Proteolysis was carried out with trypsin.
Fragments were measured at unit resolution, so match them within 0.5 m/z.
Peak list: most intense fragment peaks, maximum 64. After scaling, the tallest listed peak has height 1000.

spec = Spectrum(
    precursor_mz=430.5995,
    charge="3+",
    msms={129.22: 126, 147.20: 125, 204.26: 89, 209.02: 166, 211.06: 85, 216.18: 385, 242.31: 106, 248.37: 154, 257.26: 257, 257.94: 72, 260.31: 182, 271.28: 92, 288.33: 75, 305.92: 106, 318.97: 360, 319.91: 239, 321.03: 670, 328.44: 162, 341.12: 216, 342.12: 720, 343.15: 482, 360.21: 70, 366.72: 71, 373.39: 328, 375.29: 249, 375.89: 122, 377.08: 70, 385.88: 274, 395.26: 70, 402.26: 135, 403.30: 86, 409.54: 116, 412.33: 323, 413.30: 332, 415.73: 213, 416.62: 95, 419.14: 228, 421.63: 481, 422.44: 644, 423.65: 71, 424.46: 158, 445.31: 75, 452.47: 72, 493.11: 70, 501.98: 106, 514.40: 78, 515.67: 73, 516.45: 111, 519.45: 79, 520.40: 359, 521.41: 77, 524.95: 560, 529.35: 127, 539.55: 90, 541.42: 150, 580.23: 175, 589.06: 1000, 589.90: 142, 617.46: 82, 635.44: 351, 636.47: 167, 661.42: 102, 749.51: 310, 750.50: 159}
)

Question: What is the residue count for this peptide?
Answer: It has 11 residues.

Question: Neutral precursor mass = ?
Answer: The expression (m/z − 1.00728) × 3 evaluates to 1288.777 Da.

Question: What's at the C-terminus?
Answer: Lysine [K].

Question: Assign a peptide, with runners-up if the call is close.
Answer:
1. IKLSVNDFIIK (confidence 0.99)

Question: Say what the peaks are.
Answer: 129.22 (y1-H2O), 147.20 (y1), 242.31 (b2), 260.31 (y2), 271.28 (b5 2+), 328.44 (b6 2+), 373.39 (y3), 375.29 (y6 2+), 385.88 (b7 2+), 520.40 (y4), 521.41 (y4 isotope), 524.95 (y9 2+), 541.42 (b5), 589.06 (y10 2+), 617.46 (y5-H2O), 635.44 (y5), 636.47 (y5 isotope), 749.51 (y6), 750.50 (y6 isotope)

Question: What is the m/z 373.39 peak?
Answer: Identity of m/z 373.39: y3 - the last 3 residues (IIK), charge 1+.